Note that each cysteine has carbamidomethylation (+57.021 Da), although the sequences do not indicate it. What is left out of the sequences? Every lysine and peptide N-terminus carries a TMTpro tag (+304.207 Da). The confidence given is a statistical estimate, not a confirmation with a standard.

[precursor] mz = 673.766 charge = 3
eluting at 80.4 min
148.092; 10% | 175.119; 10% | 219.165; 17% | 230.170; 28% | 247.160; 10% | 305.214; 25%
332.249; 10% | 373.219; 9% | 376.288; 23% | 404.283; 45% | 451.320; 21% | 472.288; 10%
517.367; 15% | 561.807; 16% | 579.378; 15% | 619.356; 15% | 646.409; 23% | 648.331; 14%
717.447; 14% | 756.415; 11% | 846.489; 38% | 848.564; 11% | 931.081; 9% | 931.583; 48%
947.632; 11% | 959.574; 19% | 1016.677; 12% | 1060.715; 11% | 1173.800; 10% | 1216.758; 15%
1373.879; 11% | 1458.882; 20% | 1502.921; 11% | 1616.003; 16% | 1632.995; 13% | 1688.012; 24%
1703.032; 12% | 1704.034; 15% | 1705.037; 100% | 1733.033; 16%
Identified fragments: 931.583 [a6], 404.283 [b1], 846.489 [b5], 305.214 [tag ion], 646.409 [b3], 376.288 [a1], 451.320 [y1], 959.574 [b6], 1616.003 [y11], 517.367 [b2], 579.378 [y2], 717.447 [b4], 1373.879 [y9], 1502.921 [y10], 947.632 [y5], 1060.715 [y6], 848.564 [y4], 1173.800 [y7]
Possible peptides:
1) VLEAELLVLRQK - 99%
Calculated monoisotopic mass: 2018.2749 Da; Intensity explained: 48%; Bond coverage: 10 of 11; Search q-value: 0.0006; Observed mass: 2018.276 Da

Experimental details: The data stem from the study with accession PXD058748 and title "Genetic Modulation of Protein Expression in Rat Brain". Derived from Rattus norvegicus. The sample: material: whole brain. Proteins were subjected to digestion with trypsin. The measurements used Orbitrap Fusion as the mass spectrometer and HCD for fragmentation.